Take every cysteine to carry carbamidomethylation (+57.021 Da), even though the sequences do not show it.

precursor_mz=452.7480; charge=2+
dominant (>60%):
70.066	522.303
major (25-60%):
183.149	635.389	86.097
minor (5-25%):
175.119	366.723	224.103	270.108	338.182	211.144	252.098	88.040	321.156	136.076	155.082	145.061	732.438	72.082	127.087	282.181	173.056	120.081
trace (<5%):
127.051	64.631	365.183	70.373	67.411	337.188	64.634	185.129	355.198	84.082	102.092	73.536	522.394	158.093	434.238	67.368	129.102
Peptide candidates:
#1 DGPLALYR (0.99)
Mods: none
Molecular formula: C41H65N11O12
Theoretical neutral mass: 903.4814 Da
Error: +0.0 ppm
Bonds covered: 5 of 7
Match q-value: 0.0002
Protein: Congested-like trachea protein (colt, Q9VQG4)
Protein positions: 265-272
Taxon: Drosophila melanogaster
Assigned peaks: imm(P) = 70.066, imm(L/I) = 86.097, a1+ = 88.040, internal GP-CO = 127.087, imm(Y) = 136.076, a2+ = 145.061, internal GP = 155.082, y1-NH3+ = 158.093, b2+ = 173.056, y1+ = 175.119, internal PL-CO = 183.149, internal LA = 185.129, internal PL = 211.144, b3-H2O+ = 252.098, b3+ = 270.108, internal PLA = 282.181, y2-NH3+ = 321.156, y2+ = 338.182, b4-H2O+ = 365.183, y6++ = 366.723, y3-NH3+ = 434.238, y4+ = 522.303, y5+ = 635.389, y6+ = 732.438

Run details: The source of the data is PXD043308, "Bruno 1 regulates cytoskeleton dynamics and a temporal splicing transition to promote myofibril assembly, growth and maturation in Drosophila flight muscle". The sample was sourced from Drosophila melanogaster. Experimental condition: material: flight muscle. Enzymatic digestion was performed using trypsin. Instrument: Q Exactive HF; fragmentation: HCD.